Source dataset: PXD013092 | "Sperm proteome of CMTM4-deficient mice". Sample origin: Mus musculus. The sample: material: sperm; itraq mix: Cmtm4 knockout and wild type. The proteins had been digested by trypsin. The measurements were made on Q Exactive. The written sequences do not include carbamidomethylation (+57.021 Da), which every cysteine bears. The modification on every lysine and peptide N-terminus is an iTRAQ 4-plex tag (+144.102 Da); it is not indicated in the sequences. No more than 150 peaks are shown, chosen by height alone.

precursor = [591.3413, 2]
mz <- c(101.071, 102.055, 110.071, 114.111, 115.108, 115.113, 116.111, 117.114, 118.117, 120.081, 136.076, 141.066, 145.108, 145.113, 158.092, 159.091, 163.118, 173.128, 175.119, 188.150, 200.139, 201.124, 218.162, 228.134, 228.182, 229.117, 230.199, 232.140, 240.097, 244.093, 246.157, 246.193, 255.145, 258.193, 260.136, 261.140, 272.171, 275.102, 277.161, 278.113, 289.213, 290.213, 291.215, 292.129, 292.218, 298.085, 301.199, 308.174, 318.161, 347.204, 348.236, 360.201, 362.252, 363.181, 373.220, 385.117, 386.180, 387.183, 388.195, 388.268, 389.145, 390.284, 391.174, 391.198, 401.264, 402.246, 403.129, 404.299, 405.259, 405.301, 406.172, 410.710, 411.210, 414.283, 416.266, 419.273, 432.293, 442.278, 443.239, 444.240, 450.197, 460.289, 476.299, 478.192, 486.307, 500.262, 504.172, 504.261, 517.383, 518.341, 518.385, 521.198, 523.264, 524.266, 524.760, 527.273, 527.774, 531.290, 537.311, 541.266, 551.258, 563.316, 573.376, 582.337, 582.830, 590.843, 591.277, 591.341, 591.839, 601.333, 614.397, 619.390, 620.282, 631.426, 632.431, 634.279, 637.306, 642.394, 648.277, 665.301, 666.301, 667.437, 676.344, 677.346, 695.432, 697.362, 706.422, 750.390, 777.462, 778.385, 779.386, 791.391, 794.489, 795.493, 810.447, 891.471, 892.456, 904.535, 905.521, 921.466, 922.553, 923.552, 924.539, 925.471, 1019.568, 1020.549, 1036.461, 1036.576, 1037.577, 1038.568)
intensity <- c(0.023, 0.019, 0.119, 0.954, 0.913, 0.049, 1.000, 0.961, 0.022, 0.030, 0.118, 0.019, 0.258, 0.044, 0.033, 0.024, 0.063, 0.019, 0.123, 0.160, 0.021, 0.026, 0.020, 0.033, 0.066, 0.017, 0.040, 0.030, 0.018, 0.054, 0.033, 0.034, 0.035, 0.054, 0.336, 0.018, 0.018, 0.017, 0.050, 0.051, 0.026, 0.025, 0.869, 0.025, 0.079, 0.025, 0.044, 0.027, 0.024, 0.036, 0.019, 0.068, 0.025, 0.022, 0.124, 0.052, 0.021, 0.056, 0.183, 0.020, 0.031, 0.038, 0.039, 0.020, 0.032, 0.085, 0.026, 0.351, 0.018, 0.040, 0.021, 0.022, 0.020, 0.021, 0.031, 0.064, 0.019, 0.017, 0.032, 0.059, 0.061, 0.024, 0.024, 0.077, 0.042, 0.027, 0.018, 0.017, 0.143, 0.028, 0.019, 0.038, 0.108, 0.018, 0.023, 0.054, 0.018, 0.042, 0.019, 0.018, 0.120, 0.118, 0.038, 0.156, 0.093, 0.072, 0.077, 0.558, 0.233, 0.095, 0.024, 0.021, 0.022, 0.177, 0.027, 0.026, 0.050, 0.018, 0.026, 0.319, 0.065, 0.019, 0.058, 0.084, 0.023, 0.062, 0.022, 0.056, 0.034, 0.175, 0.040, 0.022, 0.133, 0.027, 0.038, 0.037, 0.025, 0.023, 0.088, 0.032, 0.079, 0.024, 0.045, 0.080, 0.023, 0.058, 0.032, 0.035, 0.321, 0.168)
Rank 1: DQYNLLK 99%
Molecular formula: C48[13C]6H88N12[15N]2O15
Mass error: -1.3 ppm
Cleavages seen: 6 of 6
From protein: General vesicular transport factor p115 (Uso1, Q9Z1Z0)
Location: 699-705
Neutral mass: 1180.668 Da
Order taken from the database: none
Matched peaks:
101.071  imm Q
114.111  tag reporter
115.108  tag reporter
115.113  tag reporter
116.111  tag reporter
117.114  tag reporter
118.117  tag reporter isotope
136.076  imm Y
145.108  intact tag
200.139  int. NL-CO
228.134  int. NL
232.140  a1
260.136  b1
261.140  b1 isotope
278.113  int. YN
291.215  y1
292.129  int. QY
292.218  y1 isotope
360.201  a2
388.195  b2
391.198  int. YNL
404.299  y2
405.301  y2 isotope
406.172  int. QYN
517.383  y3
518.385  y3 isotope
523.264  a3
524.266  a3 isotope
551.258  b3
582.337  parent-H2O++
582.830  parent-NH3++
591.341  parent++
591.839  parent++ isotope
614.397  y4-NH3
631.426  y4
632.431  y4 isotope
637.306  a4
648.277  b4-NH3
665.301  b4
666.301  b4 isotope
750.390  a5
777.462  y5-NH3
778.385  b5
779.386  b5 isotope
794.489  y5
795.493  y5 isotope
891.471  b6
905.521  y6-NH3
922.553  y6
923.552  y6 isotope